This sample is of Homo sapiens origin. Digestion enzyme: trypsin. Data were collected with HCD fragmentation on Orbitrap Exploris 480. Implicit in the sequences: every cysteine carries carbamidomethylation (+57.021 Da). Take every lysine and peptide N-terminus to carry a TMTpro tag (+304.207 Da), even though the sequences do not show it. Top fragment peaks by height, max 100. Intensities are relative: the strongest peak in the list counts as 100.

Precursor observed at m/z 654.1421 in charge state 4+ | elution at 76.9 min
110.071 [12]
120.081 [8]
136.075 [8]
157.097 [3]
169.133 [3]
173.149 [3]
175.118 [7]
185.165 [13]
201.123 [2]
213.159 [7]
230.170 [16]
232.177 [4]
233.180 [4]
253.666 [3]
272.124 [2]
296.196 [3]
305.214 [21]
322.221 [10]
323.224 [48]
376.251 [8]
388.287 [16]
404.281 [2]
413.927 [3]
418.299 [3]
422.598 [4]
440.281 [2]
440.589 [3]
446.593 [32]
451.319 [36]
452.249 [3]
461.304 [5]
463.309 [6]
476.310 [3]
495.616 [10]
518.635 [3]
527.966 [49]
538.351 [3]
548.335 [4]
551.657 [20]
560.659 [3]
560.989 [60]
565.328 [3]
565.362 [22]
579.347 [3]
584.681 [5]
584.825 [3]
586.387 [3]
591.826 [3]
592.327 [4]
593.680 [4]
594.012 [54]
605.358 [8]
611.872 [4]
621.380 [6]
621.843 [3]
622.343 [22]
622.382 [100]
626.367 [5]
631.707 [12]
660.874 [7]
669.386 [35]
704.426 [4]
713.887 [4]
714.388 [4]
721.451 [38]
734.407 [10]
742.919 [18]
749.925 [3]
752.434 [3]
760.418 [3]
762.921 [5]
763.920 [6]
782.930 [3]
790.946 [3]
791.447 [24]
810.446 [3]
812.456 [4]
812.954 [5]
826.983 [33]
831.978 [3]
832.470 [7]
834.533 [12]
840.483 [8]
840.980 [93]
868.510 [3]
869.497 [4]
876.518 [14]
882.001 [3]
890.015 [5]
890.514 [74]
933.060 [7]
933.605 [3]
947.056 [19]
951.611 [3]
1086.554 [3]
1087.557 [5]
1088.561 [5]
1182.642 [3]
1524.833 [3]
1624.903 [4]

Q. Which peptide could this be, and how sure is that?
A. VKDRDDFPVVLVGNK
Certainty: very high
Other possibilities: none close

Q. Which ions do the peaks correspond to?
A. 120.081 -> F immonium, 157.097 -> int(VG), 185.165 -> int(VL-CO), 213.159 -> int(VL), 296.196 -> int(PVV), 305.214 -> intact tag, 404.281 -> b1, 446.593 -> b6 3+, 451.319 -> y1, 476.310 -> b3 2+, 495.616 -> b7 3+, 527.966 -> b8 3+, 548.335 -> y2-NH3, 560.989 -> b9 3+, 565.362 -> y2, 594.012 -> b10 3+, 605.358 -> y3-NH3, 611.872 -> b5 2+, 622.382 -> y3, 631.707 -> b11 3+, 660.874 -> b6-NH3 2+, 669.386 -> b6 2+, 704.426 -> y4-NH3, 721.451 -> y4, 734.407 -> b7-NH3 2+, 742.919 -> b7 2+, 782.930 -> b8-NH3 2+, 791.447 -> b8 2+, 831.978 -> y12 2+, 832.470 -> b9-NH3 2+, 834.533 -> y5, 840.980 -> b9 2+, 882.001 -> b10-NH3 2+, 890.514 -> b10 2+, 933.605 -> y6, 947.056 -> b11 2+, 951.611 -> b3

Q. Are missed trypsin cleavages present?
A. Missed cleavage count: 2; located after K2 and R4.

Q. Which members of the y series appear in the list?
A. y1, y2, y3, y4, y5, y6 and y12.

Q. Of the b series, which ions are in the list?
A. b1, b3, b5, b6, b7, b8, b9, b10 and b11.